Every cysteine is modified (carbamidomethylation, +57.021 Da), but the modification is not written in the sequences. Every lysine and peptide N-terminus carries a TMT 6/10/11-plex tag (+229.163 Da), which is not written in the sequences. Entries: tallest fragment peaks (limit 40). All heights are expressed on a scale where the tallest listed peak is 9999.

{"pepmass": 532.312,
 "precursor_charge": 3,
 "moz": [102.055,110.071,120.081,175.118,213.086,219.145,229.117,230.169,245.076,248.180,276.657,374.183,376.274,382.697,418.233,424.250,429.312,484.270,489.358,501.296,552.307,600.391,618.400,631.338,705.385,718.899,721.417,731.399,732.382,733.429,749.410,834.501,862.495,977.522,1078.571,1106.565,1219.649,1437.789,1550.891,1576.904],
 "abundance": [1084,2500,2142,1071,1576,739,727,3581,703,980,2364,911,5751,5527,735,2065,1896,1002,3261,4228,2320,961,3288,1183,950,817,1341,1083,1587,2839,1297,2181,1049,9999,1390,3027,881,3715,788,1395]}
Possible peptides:
#1 RDFTLDELK - 99%
Modifications: only the fixed ones
Formula: C66[13C]8H121N15[15N]2O21
Share of listed intensity explained: 64%
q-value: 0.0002
Protein: Cytochrome b5 heme-binding domain-containing protein (NEMVEDRAFT_v1g87603, A7RN50)
Protein positions: 14-22
Species: Nematostella vectensis
Neutral mass: 1593.914 Da
Order taken from the database: R1-D2, F3-T4
Annotation: 102.055 is imm E; 120.081 is imm F; 229.117 is internal LD; 230.169 is tag ion; 245.076 is internal DE; 376.274 is y1; 484.270 is b2-NH3; 489.358 is y2; 501.296 is b2; 600.391 is y3-H2O; 618.400 is y3; 631.338 is b3-NH3; 721.417 is a4; 731.399 is b4-H2O; 732.382 is b4-NH3; 733.429 is y4; 749.410 is b4; 834.501 is a5; 862.495 is b5; 977.522 is b6; 1078.571 is a7; 1106.565 is b7; 1219.649 is b8

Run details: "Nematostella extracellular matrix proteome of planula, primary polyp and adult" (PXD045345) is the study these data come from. Taxonomy: Nematostella vectensis. Experimental condition: material: decellularized mesoglea (extracellular matrix). The proteins had been digested by trypsin. Spectra from Q Exactive.